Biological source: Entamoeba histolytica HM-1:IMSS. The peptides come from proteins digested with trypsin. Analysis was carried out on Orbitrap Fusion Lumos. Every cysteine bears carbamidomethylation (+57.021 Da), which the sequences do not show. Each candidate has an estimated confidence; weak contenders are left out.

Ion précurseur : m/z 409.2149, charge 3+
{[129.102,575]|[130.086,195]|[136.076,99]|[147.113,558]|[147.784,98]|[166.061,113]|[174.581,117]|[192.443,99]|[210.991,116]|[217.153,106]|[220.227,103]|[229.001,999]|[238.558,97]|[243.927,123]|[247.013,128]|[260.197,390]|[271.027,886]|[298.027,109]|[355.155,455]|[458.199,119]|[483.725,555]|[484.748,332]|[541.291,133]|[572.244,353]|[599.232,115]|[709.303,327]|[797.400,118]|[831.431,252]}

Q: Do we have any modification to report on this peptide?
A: Nope.

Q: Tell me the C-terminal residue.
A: Lysine, K.

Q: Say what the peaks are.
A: y1-H2O (129.102), y1 (147.113), b9(2+) (483.725), y2 (260.197), y8(2+) (484.748), y7 (831.431), y1-NH3 (130.086), y9(2+) (541.291), int GRED (458.199)

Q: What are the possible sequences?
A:
1) GSLHNGREDIK: 0.99

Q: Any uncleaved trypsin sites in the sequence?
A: n = 1; after R7.

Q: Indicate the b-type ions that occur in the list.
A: b9.